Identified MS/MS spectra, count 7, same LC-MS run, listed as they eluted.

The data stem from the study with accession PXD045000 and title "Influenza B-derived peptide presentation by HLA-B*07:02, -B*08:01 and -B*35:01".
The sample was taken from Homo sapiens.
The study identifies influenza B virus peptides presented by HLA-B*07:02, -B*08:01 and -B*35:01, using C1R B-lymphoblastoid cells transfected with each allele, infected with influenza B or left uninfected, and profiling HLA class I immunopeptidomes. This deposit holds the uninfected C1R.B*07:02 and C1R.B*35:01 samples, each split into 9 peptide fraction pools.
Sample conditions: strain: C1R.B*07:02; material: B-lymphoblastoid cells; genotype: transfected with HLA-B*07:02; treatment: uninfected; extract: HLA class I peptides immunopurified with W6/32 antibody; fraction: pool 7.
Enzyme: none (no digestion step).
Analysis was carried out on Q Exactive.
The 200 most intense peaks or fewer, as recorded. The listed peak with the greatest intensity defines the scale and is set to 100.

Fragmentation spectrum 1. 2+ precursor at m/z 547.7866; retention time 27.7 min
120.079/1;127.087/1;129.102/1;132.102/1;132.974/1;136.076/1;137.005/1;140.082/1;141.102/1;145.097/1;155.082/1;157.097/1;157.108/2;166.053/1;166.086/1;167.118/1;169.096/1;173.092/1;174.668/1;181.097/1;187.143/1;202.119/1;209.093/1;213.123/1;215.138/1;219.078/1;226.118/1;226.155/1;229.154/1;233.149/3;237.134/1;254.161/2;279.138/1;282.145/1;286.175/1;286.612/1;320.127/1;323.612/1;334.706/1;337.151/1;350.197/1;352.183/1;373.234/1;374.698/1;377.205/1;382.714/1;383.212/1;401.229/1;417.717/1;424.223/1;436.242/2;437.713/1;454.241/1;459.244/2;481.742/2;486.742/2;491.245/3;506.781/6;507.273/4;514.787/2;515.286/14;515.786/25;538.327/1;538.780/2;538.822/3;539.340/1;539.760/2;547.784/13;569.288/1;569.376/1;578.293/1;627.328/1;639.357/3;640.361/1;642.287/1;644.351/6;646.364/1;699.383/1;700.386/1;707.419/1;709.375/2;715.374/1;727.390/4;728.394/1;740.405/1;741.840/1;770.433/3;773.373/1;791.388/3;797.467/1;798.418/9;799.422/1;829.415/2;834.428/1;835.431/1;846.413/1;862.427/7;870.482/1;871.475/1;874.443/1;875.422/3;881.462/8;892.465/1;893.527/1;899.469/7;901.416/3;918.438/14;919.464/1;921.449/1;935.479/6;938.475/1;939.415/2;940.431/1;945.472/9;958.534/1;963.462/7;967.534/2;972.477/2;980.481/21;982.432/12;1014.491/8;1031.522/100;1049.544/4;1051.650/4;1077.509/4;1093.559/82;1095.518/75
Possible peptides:
* RPFDKM[+15.9949]ATL 90%
Intensity explained: 17%
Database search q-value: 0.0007
Ion assignments: 132.10 (y1), 233.15 (y2), 254.16 (b2), 401.23 (b3), 644.35 (b5), 791.39 (b6), 862.43 (b7), 963.46 (b8), 215.14 (y2-H2O), 286.18 (y3-H2O), 237.13 (b2-NH3), 627.33 (b5-NH3), 727.39 (b6-CH4SO), 773.37 (b6-H2O), 899.47 (b8-CH4SO), 373.23 (a3), 834.43 (a7), 935.48 (a8), 515.79 (precursor-CH4SO^2+), 538.78 (precursor-H2O^2+), 547.78 (precursor^2+), 120.08 (Imm-F), 728.39 (b6-CH4SO iso1), 835.43 (a7 iso1)

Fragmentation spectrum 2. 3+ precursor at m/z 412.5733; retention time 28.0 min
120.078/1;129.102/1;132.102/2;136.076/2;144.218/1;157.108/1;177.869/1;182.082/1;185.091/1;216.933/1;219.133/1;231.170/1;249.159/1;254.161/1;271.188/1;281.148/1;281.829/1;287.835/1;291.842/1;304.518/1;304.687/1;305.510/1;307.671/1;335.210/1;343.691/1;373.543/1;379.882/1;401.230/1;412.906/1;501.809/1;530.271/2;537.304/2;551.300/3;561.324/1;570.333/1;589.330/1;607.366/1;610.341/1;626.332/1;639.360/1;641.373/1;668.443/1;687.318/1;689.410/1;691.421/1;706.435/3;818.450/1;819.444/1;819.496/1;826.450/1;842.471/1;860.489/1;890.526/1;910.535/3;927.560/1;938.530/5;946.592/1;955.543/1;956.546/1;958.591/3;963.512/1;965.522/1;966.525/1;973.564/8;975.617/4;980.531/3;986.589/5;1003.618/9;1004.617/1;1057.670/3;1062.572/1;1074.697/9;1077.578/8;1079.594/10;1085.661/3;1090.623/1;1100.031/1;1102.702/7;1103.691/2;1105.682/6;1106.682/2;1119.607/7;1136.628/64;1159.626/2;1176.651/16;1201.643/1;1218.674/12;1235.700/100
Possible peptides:
* RPFERRLYV 90%
Intensity explained: 41%
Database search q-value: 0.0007
Ion assignments: 281.15 (y2), 706.44 (y5), 1079.59 (y8), 254.16 (b2), 401.23 (b3), 530.27 (b4), 343.69 (b5^2+), 842.47 (b6), 955.54 (b7), 689.41 (y5-NH3), 818.45 (y6-NH3), 965.52 (y7-NH3), 1062.57 (y8-NH3), 938.53 (b7-NH3), 551.30 (b8-NH3^2+), 927.56 (a7), 1235.70 (precursor), 120.08 (Imm-F), 136.08 (Imm-Y), 956.55 (b7 iso1), 966.53 (y7-NH3 iso1)

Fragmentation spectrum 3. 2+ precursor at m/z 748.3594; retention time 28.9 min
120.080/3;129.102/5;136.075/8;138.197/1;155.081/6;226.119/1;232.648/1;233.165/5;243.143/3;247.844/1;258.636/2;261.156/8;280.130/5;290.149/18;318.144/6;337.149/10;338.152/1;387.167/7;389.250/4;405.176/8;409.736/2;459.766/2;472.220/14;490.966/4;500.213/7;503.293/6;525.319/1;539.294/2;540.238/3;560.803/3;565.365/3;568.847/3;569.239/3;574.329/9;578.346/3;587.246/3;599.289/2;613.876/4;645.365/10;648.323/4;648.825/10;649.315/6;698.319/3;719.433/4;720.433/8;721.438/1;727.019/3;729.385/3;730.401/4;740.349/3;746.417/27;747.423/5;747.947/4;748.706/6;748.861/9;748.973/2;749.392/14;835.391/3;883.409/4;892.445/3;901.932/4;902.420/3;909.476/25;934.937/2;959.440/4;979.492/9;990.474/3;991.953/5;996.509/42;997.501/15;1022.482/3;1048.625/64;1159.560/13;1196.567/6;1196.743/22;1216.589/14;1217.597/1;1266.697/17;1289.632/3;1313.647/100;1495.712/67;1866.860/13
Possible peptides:
* [-17.0265]-QAPGYSYTAANKNK 99%
Intensity explained: 57%
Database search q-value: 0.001
Ion assignments: 261.16 (y2), 389.25 (y3), 503.29 (y4), 574.33 (y5), 645.37 (y6), 746.42 (y7), 909.48 (y8), 996.51 (y9), 1159.56 (y10), 1216.59 (y11), 1313.65 (y12), 280.13 (b3), 337.15 (b4), 500.21 (b5), 587.25 (b6), 129.10 (y1-H2O), 243.14 (y2-H2O), 729.39 (y7-NH3), 892.45 (y8-NH3), 979.49 (y9-NH3), 648.32 (y12-H2O^2+), 569.24 (b6-H2O), 155.08 (a2), 472.22 (a5), 1495.71 (precursor), 226.12 (internal APG), 318.14 (internal PGY), 405.18 (internal PGYS), 136.08 (Imm-Y), 338.15 (b4 iso1), 747.42 (y7 iso1), 1217.60 (y11 iso1)

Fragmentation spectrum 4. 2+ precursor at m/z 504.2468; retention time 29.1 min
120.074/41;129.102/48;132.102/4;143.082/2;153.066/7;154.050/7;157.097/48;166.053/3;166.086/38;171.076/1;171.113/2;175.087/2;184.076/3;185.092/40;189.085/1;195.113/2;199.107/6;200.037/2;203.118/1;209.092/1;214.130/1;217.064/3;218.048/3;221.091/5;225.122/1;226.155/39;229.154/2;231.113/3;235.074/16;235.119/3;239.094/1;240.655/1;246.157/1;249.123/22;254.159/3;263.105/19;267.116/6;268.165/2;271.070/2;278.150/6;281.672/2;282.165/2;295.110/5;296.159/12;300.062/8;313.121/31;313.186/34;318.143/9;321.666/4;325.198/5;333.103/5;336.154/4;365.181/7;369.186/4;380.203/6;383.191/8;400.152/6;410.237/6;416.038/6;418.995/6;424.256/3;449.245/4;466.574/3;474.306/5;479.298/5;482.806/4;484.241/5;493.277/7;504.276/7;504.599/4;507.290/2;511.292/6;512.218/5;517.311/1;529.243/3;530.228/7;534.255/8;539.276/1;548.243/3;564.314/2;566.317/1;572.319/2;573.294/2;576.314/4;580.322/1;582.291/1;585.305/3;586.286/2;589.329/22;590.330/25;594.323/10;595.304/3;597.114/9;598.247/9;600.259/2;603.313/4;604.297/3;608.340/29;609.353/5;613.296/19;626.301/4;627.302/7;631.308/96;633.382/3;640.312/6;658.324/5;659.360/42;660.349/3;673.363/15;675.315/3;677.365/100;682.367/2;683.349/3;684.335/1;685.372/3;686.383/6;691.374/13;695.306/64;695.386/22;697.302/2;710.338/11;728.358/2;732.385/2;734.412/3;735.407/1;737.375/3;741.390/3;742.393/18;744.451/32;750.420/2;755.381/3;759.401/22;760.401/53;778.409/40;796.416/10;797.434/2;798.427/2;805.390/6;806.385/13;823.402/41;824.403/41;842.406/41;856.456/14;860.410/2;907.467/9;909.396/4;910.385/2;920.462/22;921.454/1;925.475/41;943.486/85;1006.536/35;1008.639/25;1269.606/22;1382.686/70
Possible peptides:
* SPKPPTSM[+15.9949]F 99%
Intensity explained: 44%
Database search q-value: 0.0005
Ion assignments: 166.09 (y1), 313.12 (y2), 400.15 (y3), 598.25 (y5), 695.31 (y6), 823.40 (y7), 920.46 (y8), 185.09 (b2), 313.19 (b3), 410.24 (b4), 507.29 (b5), 608.34 (b6), 842.41 (b8), 249.12 (y2-CH4SO), 295.11 (y2-H2O), 336.15 (y3-CH4SO), 534.26 (y5-CH4SO), 631.31 (y6-CH4SO), 759.40 (y7-CH4SO), 805.39 (y7-H2O), 856.46 (y8-CH4SO), 296.16 (b3-NH3), 590.33 (b6-H2O), 677.37 (b7-H2O), 778.41 (b8-CH4SO), 824.40 (b8-H2O), 157.10 (a2), 479.30 (a5), 383.19 (internal PPTS), 424.26 (internal KPPT), 530.23 (internal PPTSM[+15.9949])

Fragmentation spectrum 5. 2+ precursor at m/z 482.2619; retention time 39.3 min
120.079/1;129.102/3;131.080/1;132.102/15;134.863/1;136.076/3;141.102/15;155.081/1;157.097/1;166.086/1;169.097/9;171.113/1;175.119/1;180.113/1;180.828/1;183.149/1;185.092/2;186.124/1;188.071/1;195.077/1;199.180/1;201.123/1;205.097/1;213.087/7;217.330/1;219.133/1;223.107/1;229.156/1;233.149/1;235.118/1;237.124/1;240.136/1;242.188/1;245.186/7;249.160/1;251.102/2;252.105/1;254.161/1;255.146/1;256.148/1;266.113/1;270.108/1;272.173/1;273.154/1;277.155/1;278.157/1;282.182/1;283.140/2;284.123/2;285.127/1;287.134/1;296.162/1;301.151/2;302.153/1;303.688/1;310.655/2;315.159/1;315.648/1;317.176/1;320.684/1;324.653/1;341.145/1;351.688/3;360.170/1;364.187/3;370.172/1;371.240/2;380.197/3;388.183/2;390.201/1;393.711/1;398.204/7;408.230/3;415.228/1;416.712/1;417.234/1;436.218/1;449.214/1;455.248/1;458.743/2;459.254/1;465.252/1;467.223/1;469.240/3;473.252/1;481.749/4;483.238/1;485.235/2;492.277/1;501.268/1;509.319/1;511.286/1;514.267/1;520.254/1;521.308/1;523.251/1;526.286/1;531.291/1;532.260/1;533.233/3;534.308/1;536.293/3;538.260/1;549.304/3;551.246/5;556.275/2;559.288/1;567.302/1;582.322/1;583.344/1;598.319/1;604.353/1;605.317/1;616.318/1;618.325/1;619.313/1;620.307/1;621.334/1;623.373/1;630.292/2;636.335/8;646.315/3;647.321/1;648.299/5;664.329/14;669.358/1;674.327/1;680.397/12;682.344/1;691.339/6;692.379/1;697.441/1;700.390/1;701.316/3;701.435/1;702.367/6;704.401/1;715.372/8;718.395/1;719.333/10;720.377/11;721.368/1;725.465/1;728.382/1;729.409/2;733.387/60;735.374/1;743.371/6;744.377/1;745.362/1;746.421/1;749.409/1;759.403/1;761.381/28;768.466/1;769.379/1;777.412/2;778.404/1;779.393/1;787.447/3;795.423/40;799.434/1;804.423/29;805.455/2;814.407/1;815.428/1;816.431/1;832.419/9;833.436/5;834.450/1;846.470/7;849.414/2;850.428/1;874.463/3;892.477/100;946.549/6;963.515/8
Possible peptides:
* APDGKSYLL 99%
Intensity explained: 54%
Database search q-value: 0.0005
Ion assignments: 132.10 (y1), 245.19 (y2), 623.37 (y5), 680.40 (y6), 795.42 (y7), 892.48 (y8), 169.10 (b2), 284.12 (b3), 341.15 (b4), 469.24 (b5), 556.28 (b6), 719.33 (b7), 360.17 (b7^2+), 832.42 (b8), 416.71 (b8^2+), 777.41 (y7-H2O), 778.40 (y7-NH3), 874.46 (y8-H2O), 266.11 (b3-H2O), 538.26 (b6-H2O), 814.41 (b8-H2O), 141.10 (a2), 691.34 (a7), 804.42 (a8), 473.25 (precursor-H2O^2+), 963.52 (precursor), 185.09 (internal PD-CO), 186.12 (internal GK), 213.09 (internal PD), 223.11 (internal SY-CO), 249.16 (internal YL-CO), 251.10 (internal SY), 255.15 (internal GKS-H2O), 270.11 (internal PDG), 273.15 (internal GKS), 277.16 (internal YL), 301.15 (internal DGK), 364.19 (internal SYL), 388.18 (internal DGKS), 398.20 (internal PDGK), 436.22 (internal GKSY), 485.24 (internal PDGKS), 492.28 (internal KSYL), 648.30 (internal PDGKSY), 136.08 (Imm-Y), 252.11 (internal SY iso1), 256.15 (internal GKS-H2O iso1), 278.16 (internal YL iso1), 285.13 (b3 iso1), 302.15 (internal DGK iso1)

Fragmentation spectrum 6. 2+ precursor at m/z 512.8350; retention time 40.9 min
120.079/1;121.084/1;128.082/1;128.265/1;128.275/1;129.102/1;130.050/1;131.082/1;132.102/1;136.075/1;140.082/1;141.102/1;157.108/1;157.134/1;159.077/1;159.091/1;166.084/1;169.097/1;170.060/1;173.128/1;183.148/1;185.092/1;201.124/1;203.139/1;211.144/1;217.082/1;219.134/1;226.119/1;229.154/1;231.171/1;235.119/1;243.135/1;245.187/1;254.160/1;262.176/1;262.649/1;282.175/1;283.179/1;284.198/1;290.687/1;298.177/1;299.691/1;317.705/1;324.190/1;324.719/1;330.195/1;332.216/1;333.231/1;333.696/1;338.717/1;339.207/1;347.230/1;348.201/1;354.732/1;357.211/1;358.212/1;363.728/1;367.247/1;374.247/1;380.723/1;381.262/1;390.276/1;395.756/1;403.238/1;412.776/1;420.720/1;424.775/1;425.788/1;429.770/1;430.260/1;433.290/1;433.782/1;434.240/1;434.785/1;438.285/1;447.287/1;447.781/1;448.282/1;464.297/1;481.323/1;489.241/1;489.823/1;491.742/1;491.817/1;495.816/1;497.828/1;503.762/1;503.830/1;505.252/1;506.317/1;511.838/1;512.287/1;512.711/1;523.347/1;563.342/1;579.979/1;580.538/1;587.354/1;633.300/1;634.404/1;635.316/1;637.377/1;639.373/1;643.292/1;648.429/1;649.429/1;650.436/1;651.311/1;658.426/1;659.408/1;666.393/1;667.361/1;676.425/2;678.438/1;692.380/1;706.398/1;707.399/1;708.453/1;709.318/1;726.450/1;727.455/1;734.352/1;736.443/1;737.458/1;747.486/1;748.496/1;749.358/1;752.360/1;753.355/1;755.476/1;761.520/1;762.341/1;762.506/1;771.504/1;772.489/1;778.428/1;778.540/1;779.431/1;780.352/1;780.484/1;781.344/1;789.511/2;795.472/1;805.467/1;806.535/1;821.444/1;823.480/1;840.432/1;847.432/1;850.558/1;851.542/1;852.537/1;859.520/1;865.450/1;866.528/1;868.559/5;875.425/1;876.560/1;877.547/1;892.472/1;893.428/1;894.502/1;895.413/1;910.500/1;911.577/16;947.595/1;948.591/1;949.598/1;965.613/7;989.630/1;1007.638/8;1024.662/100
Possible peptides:
* RPLRGLLSL 90%
Intensity explained: 69%
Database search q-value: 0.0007
Ion assignments: 132.10 (y1), 219.13 (y2), 332.22 (y3), 658.43 (y6), 771.50 (y7), 868.56 (y8), 254.16 (b2), 367.25 (b3), 523.35 (b4), 262.18 (b4^2+), 290.69 (b5^2+), 347.23 (b6^2+), 806.54 (b7), 447.29 (b8^2+), 201.12 (y2-H2O), 850.56 (y8-H2O), 851.54 (y8-NH3), 506.32 (b4-NH3), 563.34 (b5-NH3), 282.18 (b5-NH3^2+), 676.43 (b6-NH3), 338.72 (b6-NH3^2+), 789.51 (b7-NH3), 438.29 (b8-H2O^2+), 778.54 (a7), 503.83 (precursor-H2O^2+), 1024.66 (precursor)

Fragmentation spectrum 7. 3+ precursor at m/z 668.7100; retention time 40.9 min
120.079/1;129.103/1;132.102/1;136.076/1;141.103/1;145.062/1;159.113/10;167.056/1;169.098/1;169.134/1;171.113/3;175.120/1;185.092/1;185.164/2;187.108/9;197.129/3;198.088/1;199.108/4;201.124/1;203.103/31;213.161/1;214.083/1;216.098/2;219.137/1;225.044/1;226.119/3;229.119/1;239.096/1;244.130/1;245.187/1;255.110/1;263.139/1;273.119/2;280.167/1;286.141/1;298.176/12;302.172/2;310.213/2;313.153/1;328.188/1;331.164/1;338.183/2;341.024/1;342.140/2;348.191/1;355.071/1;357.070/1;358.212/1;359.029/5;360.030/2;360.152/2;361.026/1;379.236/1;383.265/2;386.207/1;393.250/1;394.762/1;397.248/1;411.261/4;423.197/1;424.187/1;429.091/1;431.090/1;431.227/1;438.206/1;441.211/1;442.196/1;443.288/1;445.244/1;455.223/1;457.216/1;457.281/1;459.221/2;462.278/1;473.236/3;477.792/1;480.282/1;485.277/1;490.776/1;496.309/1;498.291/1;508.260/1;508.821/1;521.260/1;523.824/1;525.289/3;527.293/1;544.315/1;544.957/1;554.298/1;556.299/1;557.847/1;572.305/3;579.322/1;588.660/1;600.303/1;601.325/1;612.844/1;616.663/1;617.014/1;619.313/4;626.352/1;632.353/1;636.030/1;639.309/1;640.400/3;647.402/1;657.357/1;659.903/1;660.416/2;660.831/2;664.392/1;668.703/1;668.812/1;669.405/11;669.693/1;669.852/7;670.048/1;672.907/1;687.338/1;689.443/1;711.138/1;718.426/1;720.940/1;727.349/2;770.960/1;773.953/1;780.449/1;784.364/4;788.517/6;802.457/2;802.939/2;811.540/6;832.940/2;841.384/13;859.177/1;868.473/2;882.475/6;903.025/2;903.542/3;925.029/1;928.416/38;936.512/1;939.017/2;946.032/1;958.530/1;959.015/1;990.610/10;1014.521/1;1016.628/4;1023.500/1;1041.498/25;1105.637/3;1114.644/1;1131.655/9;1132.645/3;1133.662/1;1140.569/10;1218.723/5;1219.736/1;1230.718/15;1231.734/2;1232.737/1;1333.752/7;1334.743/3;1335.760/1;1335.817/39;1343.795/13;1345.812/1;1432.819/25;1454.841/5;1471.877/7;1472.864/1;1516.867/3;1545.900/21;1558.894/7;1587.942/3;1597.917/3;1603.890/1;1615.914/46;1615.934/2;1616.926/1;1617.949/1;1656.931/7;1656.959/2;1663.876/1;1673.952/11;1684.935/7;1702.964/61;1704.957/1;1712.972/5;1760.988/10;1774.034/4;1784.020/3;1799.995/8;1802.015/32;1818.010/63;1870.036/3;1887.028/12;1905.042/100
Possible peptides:
* VSGSQIVDIDKRKYLVPS 99%
Intensity explained: 52%
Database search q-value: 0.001
Ion assignments: 203.10 (y2), 302.17 (y3), 990.61 (y8), 1105.64 (y9), 1218.72 (y10), 1333.75 (y11), 1432.82 (y12), 1545.90 (y13), 1673.95 (y14), 1760.99 (y15), 1818.01 (y16), 1905.04 (y17), 187.11 (b2), 244.13 (b3), 331.16 (b4), 459.22 (b5), 572.31 (b6), 1014.52 (b10), 1702.96 (b15), 1802.02 (b16), 185.09 (y2-H2O), 397.25 (y4-H2O), 544.32 (y9-H2O^2+), 1656.93 (y14-NH3), 1800.00 (y16-H2O), 1887.03 (y17-H2O), 169.10 (b2-H2O), 226.12 (b3-H2O), 313.15 (b4-H2O), 441.21 (b5-H2O), 442.20 (b5-NH3), 554.30 (b6-H2O), 1684.94 (b15-H2O), 1784.02 (b16-H2O), 159.11 (a2), 431.23 (a5), 1774.03 (a16), 145.06 (internal SG), 169.13 (internal VP-CO), 185.16 (internal IV-CO), 197.13 (internal VP), 198.09 (internal SQ-H2O), 201.12 (internal DI-CO), 213.16 (internal IV), 216.10 (internal SQ), 229.12 (internal DI), 255.11 (internal GSQ-H2O), 273.12 (internal GSQ), 310.21 (internal LVP), 328.19 (internal IVD), 360.15 (internal SGSQ), 386.21 (internal GSQI), 136.08 (Imm-Y), 1219.74 (y10 iso1)